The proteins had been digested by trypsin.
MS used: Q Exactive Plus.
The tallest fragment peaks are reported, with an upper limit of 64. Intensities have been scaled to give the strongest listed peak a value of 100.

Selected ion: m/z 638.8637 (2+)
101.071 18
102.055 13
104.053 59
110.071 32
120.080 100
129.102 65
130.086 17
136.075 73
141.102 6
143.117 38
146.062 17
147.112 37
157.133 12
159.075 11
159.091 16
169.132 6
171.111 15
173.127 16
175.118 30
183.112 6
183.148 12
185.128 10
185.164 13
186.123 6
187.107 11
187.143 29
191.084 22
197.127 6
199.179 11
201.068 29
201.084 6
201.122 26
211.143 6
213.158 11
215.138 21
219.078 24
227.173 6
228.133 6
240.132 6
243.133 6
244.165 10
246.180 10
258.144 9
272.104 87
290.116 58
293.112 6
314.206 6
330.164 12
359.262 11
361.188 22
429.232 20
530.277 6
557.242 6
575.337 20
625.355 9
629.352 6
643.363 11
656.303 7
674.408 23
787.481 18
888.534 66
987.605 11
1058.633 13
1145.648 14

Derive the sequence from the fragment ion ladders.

The precursor at m/z 638.8637 with charge 2+ has a neutral mass of 1275.713 Da.

The y-ion series, read from the C-terminus, with a start of 19.018 (water plus a proton):
y1 147.112: +128.094 = K
y2 246.180: +99.068 = V
y3 359.262: +113.082 = L/I
y5 575.337: +216.075 = a mass that would fit D + T, or E + S
y6 674.408: +99.071 = V
y7 787.481: +113.073 = L/I
y8 888.534: +101.053 = T
y9 987.605: +99.071 = V
y10 1058.633: +71.028 = A
Gap from the last y ion to MH+: 218.09 = a mass that would fit A + F, or A + M(+15.99), or M + S

From the N-terminus, the b series, with one proton (1.007) as its origin:
b2 219.078: +218.071 = a mass that would fit A + M(+15.99), or M + S
b3 290.116: +71.038 = A

These singly charged ions give only part of the sequence: [gap 218.071]AVTLV[gap 216.075]LVK. Mass does not tell L from I, so L stands for either.

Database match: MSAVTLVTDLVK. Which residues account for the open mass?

The gap of 218.071 is MS, calculated 218.073.
The gap of 216.075 is TD, calculated 216.075.
Whole peptide: calculated 1275.711 Da, measured 1275.713.

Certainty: firm
Fragment matches: 104.053 (imm M) | 129.102 (y(1)-H2O) | 130.086 (y(1)-NH3) | 147.112 (y(1)) | 191.084 (a(2)) | 201.068 (b(2)-H2O) | 219.078 (b(2)) | 240.132 (internal-SAV-H2O) | 246.180 (y(2)) | 258.144 (internal-SAV) | 272.104 (b(3)-H2O) | 290.116 (b(3)) | 314.206 (internal-VTL) | 330.164 (internal-TDL) | 359.262 (y(3)) | 429.232 (internal-LVTD) | 575.337 (y(5)) | 674.408 (y(6)) | 787.481 (y(7)) | 888.534 (y(8)) | 987.605 (y(9)) | 1058.633 (y(10))